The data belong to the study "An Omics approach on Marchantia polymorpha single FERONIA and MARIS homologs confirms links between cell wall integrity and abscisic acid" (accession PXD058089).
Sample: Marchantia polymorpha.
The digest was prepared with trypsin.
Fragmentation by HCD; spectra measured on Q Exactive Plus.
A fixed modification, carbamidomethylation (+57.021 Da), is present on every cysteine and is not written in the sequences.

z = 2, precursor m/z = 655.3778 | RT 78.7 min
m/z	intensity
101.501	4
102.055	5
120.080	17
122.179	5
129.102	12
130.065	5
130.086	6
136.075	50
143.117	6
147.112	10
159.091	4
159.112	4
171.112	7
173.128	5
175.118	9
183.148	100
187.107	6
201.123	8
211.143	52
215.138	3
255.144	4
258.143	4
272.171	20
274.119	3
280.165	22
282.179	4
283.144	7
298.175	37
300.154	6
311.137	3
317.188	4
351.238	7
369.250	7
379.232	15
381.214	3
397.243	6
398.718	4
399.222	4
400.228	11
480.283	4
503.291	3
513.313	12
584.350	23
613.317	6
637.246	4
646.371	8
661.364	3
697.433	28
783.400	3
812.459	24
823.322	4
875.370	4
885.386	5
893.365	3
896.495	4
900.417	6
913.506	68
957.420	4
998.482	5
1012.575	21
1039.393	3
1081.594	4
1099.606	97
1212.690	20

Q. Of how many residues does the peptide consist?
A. 12 residues long.

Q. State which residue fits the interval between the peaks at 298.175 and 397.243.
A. With a residue mass of 99.068, valine (V) matches the gap of 99.068.

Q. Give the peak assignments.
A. y_1 (175.118), y_2 (272.171), y_3 (400.228), y_4 (513.313), y_5 (584.350), y_6 (697.433), y_7 (812.459), y_8 (913.506), y_9 (1012.575), y_10 (1099.606), y_11 (1212.690), b_2 (211.143), b_3 (298.175), b_4 (397.243), b_6 (613.317), y_2-NH3 (255.144), y_10-H2O (1081.594), b_3-H2O (280.165), b_4-H2O (379.232), b_5-H2O (480.283), a_2 (183.148), a_4 (369.250), precursor-H2O²⁺ (646.371), int(SV-CO) (159.112), int(LS-CO) (173.128), int(SV) (187.107), int(LS) (201.123), int(DLA) (300.154)

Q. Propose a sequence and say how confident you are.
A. {"PLSVTDLALQPR": "99%"}

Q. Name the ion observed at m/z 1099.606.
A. What appears at m/z 1099.606 is y_10, namely the last 10 residues (SVTDLALQPR), charge 1+.